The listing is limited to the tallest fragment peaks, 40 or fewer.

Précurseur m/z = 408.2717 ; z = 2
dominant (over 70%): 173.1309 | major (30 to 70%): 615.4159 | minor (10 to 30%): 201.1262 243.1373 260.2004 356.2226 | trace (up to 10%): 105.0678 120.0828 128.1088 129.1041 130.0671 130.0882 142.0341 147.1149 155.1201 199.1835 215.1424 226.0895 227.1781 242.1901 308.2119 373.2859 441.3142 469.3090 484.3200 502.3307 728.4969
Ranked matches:
1. SILEILK, 99%
Modified residues: none; Molecular formula: C38H70N8O11; Calculated monoisotopic mass: 814.5164 Da; Matched intensity: 94%; Bond coverage: 6 of 6; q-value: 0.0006; Measured neutral mass: 814.529 Da
Ions assigned: 129.1041 [y1-H2O], 130.0882 [y1-NH3], 147.1149 [y1], 173.1309 [a2], 199.1835 [int. IL-CO], 201.1262 [b2], 215.1424 [int. LE-CO], 227.1781 [int. IL], 242.1901 [y2-H2O], 243.1373 [int. LE], 260.2004 [y2], 308.2119 [y5++], 356.2226 [int. ILE], 373.2859 [y3], 469.3090 [int. ILEI], 484.3200 [y4-H2O], 502.3307 [y4], 615.4159 [y5], 728.4969 [y6]

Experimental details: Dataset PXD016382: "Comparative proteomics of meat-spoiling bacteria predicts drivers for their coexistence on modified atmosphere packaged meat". Sample conditions: material: bacterial cells; medium: meat simulation medium; time: exponential growth phase. enzyme=trypsin. Fragmentation was carried out by HCD, with Q Exactive HF-X as the instrument.